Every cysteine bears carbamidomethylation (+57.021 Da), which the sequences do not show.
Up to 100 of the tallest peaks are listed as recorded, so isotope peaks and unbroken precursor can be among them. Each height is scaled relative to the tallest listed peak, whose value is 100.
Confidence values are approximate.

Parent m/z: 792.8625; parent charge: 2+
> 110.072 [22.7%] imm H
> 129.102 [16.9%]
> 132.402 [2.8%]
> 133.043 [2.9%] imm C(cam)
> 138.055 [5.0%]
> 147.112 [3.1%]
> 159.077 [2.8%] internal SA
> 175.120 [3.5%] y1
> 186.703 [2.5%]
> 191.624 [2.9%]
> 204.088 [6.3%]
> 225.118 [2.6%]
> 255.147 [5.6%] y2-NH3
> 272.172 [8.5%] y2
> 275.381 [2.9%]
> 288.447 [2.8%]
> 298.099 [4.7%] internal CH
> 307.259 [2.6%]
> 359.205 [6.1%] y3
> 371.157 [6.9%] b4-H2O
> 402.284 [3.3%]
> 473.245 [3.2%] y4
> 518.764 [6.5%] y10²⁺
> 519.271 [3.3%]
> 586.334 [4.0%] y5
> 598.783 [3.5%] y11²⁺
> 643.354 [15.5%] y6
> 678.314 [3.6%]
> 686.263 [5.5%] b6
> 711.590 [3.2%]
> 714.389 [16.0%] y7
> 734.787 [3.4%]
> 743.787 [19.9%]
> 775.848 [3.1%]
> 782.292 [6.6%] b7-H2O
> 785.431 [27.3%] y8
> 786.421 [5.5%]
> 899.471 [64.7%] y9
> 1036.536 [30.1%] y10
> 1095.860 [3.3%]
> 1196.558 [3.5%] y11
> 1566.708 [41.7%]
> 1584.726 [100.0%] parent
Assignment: ETSACHNAAGLNSPR
Posterior probability: 0.99
Elemental formula: C62H101N23O24S
Monoisotopic mass: 1583.7111 Da
Backbone bonds with an ion: 11 of 14
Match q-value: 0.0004
Protein match: A-kinase anchor protein SPHKAP (Sphkap, Q6NSW3)
Species: Mus musculus
Measured neutral mass: 1583.710 Da
Order taken from the database: E1-A4

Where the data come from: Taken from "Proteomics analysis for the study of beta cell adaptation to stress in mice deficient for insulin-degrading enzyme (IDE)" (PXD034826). The sample comes from Mus musculus. Sample details: strain: NOD; material: pancreatic islets. The protease here was trypsin. Recorded on timsTOF. Fragment m/z values are singly charged equivalents where a charge could be assigned, and as recorded otherwise.